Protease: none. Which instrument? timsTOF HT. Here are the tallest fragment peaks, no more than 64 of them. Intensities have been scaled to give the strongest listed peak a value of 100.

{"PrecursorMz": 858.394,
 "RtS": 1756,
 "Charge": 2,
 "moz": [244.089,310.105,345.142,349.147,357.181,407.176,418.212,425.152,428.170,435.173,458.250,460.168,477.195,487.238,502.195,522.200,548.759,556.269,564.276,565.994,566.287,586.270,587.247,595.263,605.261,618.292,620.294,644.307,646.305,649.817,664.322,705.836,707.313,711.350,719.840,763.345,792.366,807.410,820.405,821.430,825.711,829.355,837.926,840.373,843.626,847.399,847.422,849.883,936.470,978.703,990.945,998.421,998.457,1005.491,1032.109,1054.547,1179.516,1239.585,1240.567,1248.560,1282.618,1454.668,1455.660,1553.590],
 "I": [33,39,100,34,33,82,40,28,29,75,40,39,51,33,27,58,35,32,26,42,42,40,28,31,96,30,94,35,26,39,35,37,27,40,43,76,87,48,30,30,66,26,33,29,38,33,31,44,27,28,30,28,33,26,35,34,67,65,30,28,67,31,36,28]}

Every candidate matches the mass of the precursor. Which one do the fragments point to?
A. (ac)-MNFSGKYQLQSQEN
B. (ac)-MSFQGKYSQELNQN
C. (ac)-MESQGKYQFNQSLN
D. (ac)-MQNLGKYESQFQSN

Selected: A, (ac)-MNFSGKYQLQSQEN. Matched b and y ions: 11 for A, 2 for B, 1 for C and 2 for D.

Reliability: 0.99
Peak identities:
y2-H2O: 244.09
SQE internal: 345.14
a3: 407.18
b3: 435.17
y4-NH3: 460.17
y4: 477.20
b4: 522.20
b9^2+: 556.27
y5-H2O: 587.25
y5: 605.26
b10^2+: 620.29
y12-H2O^2+: 705.84
b6: 707.31
y13-NH3^2+: 763.35
b13^2+: 792.37
y7-NH3: 829.36
precursor-NH3^2+: 849.88
b8: 998.46
b10: 1239.59
b12: 1454.67
b12 isotope: 1455.66